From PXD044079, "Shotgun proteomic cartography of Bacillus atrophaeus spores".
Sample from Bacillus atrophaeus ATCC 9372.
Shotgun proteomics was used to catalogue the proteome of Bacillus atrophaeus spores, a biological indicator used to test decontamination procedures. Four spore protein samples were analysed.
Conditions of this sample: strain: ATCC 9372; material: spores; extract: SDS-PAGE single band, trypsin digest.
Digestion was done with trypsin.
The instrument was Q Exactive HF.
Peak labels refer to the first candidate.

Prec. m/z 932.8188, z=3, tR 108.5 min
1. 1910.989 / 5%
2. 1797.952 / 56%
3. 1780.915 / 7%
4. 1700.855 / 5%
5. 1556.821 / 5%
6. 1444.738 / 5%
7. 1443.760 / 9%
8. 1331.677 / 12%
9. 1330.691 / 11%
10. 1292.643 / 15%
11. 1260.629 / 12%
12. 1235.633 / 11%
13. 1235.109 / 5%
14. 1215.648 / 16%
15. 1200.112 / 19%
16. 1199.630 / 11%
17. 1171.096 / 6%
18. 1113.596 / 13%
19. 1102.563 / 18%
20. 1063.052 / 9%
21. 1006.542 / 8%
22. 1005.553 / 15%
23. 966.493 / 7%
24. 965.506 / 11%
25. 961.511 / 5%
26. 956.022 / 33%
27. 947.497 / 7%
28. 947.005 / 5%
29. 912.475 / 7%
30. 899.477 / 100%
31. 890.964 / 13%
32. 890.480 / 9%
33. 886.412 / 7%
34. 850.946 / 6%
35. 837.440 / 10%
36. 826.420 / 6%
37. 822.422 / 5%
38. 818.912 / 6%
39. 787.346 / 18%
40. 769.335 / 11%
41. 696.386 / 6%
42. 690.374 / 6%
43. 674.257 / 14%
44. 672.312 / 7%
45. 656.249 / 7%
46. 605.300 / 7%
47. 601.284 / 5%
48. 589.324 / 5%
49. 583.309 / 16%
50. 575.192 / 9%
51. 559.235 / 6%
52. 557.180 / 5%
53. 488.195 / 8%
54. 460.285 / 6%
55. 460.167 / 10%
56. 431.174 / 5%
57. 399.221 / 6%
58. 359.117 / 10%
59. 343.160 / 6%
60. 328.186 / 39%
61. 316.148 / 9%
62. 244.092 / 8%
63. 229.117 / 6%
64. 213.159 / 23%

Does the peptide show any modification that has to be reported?
None.

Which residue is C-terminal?
Lysine, written K.

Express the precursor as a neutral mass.
(m/z − 1.00728) × 3 = 2795.435 Da.

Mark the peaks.
y4 (460.285) | y5 +E (589.324) | y6 +T (690.374) | y7 +F (837.440) | y8 +Q (965.506) | y9 +H (1102.563) | y10 +I (1215.648) | y11 +D (1330.691) | y12 +L (1443.760) | y13 +L (1556.821) | y15(2+) +GS (850.946) | y16 +P (1797.952) | y16(2+) (899.477) | y17(2+) +L (956.022) | y18(2+) +V (1005.553) | y19(2+) +D (1063.052) | y20(2+) +T (1113.596) | y21(2+) +D (1171.096) | y22(2+) +G (1199.630) | y24(2+) +DA (1292.643) | b2 +VI (213.159) | b3 +D (328.186) | b4 +A (399.221) | b7 +GDT (672.312) | b8 +D (787.346) | b9 +V (886.412) | y8-H2O (947.497) | y16-NH3 (1780.915) | y16-H2O(2+) (890.480) | y16-NH3(2+) (890.964) | y17-H2O(2+) (947.005) | b8-H2O (769.335) | internal-ID (229.117) | internal-DAG (244.092) | internal-TDV (316.148) | internal-DAGD (359.117) | internal-DTDV (431.174) | internal-PGSLLD (583.309)

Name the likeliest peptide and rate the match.
1) VIDAGDTDVLPGSLLDIHQFTEANKK [0.99]